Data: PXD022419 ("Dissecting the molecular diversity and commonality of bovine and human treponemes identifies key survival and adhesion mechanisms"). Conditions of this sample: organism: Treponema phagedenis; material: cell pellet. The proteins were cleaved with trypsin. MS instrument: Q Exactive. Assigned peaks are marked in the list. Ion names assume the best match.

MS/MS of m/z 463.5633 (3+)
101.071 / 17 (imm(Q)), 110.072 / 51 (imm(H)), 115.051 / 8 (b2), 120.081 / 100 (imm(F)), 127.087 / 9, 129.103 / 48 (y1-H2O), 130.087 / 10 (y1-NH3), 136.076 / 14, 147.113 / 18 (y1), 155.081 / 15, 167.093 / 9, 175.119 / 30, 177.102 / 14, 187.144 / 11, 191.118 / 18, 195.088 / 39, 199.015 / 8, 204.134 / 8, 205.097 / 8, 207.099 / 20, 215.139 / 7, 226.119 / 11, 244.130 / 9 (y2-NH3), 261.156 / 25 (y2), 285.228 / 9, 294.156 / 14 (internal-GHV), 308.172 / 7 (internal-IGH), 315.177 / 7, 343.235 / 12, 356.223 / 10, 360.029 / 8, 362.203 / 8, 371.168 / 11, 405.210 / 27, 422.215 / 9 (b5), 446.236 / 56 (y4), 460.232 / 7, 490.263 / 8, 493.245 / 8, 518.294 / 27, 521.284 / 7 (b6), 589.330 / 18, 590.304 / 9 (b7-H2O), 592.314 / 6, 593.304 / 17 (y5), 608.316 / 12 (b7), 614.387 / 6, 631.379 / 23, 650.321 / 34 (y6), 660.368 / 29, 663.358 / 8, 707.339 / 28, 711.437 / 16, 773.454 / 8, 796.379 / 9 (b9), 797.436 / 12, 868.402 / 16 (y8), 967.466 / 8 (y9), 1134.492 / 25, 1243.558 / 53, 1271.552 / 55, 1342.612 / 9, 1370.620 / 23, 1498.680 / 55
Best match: GGIGHVSMGFGQNK, high
Modified residues: none
Monoisotopic mass: 1387.6667 Da
Precursor mass error: +1.0 ppm
Intensity explained: 40%
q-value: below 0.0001
Precursor neutral mass: 1387.668 Da
Order not fixed by the main ion series: I3-H5, G11-Q12
Another precursor seems to contribute: HGSNEKDTGHAHVQIALLTER (5+), giving 175.12 y1; 195.09 b2; 405.21 y3; 518.29 y4; 631.38 y5; 1134.49 b11; 1271.55 b12; 1370.62 b13; 1498.68 b14